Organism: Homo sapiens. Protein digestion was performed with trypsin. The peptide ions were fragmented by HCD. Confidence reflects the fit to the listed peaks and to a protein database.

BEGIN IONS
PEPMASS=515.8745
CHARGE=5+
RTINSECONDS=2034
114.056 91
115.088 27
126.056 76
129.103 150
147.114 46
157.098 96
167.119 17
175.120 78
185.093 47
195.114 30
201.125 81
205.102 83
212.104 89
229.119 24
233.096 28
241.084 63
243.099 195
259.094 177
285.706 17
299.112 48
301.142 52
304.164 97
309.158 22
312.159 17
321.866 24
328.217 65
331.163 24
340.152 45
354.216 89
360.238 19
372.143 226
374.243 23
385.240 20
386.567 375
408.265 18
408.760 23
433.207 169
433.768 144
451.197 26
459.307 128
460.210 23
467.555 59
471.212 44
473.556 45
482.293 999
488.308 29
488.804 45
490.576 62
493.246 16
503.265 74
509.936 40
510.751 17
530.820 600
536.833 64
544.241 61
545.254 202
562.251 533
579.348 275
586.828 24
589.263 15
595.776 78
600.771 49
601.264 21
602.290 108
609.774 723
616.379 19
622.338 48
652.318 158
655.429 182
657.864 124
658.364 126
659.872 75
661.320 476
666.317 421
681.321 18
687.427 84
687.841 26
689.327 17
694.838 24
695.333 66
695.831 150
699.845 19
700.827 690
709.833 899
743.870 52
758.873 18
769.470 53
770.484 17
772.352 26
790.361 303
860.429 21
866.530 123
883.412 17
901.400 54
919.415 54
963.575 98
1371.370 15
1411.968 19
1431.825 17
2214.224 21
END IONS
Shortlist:
1. AGTRTDSREDEISPPPPNPVVKGR, secure, 99%
PTMs: none; Molecular formula: C108H179N35O38; Precursor mass error: +8.2 ppm; Matched intensity: 58%; Cleavages seen: 14 of 23; Protein: cAMP-dependent protein kinase type I-alpha regulatory subunit (PRKAR1A, P10644); Position in protein: 71-94; Organism: Homo sapiens; Precursor neutral mass: 2574.336 Da; Residues whose order the peaks leave open: A1-D6, R8-D10, P19-V20, K22-G23
Peaks accounted for:
157.10	SP-CO internal
167.12	PP-CO internal
175.12	y1+
185.09	SP internal
195.11	PP internal
201.13	IS internal
212.10	b3-H2O+
309.16	PPN internal
321.87	y9+++
328.22	y6++
354.22	y10+++
360.24	y3+
385.24	y7++
386.57	y11+++
433.77	y8++
459.31	y4+
473.56	b13+++
482.29	y9++
503.27	PPPPN internal
530.82	y10++
545.25	b10++
579.35	y11++
600.77	b11-H2O++
601.26	b11-NH3++
602.29	b6+
609.77	b11++
655.43	y6+
666.32	b12++
689.33	b7+
700.83	b13-H2O++
709.83	b13++
769.47	y7+
866.53	y8+
963.58	y9+